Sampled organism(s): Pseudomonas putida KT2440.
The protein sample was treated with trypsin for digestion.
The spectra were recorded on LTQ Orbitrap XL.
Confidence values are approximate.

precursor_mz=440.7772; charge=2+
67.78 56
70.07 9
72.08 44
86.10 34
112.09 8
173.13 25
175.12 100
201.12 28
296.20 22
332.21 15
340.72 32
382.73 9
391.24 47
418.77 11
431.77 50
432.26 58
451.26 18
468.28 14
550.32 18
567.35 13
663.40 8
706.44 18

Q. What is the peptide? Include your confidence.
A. VTLVHRR
Reliability: 0.98

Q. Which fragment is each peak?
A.
- y(1), 175.12
- precursor-NH3^2+, 432.26
- precursor-H2O^2+, 431.77
- y(6)^2+, 391.24
- immonium V, 72.08
- immonium L/I, 86.10
- y(5)^2+, 340.72
- b(2), 201.12
- a(2), 173.13
- b(3)-H2O, 296.20
- y(4)-NH3, 550.32
- y(3)-NH3, 451.26
- b(6), 706.44
- y(5)-NH3^2+, 332.21
- y(3), 468.28
- y(4), 567.35
- y(6)-NH3^2+, 382.73
- y(5)-NH3, 663.40
- immonium R-NH3, 112.09